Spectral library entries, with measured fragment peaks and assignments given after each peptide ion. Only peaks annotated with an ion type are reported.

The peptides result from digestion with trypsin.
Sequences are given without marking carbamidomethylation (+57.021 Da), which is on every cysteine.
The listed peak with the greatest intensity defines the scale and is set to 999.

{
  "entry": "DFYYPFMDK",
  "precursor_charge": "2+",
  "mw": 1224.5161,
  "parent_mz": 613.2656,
  "mz": [88.039, 120.081, 129.102, 130.086, 136.076, 147.113, 217.133, 233.130, 235.108, 244.128, 245.129, 261.122, 262.139, 263.102, 299.139, 327.134, 376.169, 393.180, 426.163, 491.194, 540.249, 619.288, 637.300, 782.361, 800.365, 963.424],
  "intensity": [45, 504, 193, 92, 999, 161, 84, 26, 978, 20, 191, 51, 75, 294, 119, 19, 55, 184, 29, 123, 65, 49, 438, 17, 153, 75],
  "label": ["a1", "imm F", "y1-H2O", "y1-NH3", "imm Y", "y1", "int. PF-CO", "int. YP-CO", "a2", "y2-H2O", "int. PF", "int. YP", "y2", "b2", "int. YY-CO", "int. YY", "int. PFM", "y3", "b3", "int. PFMD", "y4", "y5-H2O", "y5", "y6-H2O", "y6", "y7"]
}
Reliability: 0.99

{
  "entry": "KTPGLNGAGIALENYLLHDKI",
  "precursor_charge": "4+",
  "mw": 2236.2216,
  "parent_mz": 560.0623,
  "mz": [155.082, 157.133, 171.113, 185.129, 212.140, 215.139, 242.149, 243.133, 253.093, 260.197, 268.164, 375.219, 382.205, 479.262, 494.271, 512.283, 625.370, 668.372, 738.448, 779.407, 796.420, 901.509, 1015.562, 1126.592, 1144.599],
  "intensity": [130, 999, 309, 828, 137, 206, 262, 156, 297, 170, 184, 166, 200, 161, 228, 813, 316, 584, 298, 324, 314, 239, 306, 225, 671],
  "label": ["int. PG", "int. IA-CO", "int. GL", "int. IA", "b2-H2O", "int. LE-CO", "int. AGI", "int. LE", "int. HD", "y2", "int. PGL", "y3", "y9³⁺", "int. LLHD", "y4-H2O", "y4", "y5", "b7", "y6", "b9-NH3", "b9", "y7", "y8", "y9-H2O", "y9"]
}
Reliability: 0.99

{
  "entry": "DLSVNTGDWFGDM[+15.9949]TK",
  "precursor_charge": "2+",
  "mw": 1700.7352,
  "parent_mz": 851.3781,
  "mz": [120.081, 129.102, 130.086, 147.113, 159.092, 159.113, 187.108, 201.123, 216.098, 229.118, 248.160, 298.139, 316.151, 395.195, 397.207, 503.248, 510.227, 567.243, 714.313, 836.398, 900.389, 1072.449, 1173.498, 1223.538, 1287.539],
  "intensity": [870, 125, 91, 71, 69, 341, 152, 932, 241, 508, 78, 999, 460, 254, 136, 121, 83, 319, 235, 132, 283, 287, 231, 270, 310],
  "label": ["imm F", "y1-H2O", "y1-NH3", "y1", "imm W", "int. SV-CO", "int. SV", "a2", "int. NT", "b2", "y2", "b3-H2O", "b3", "y3", "b4-H2O", "y5-CH4SO", "y4", "y5", "y6", "y7-CH4SO", "y7", "y9", "y10", "y11-CH4SO", "y11"]
}
Reliability: 0.99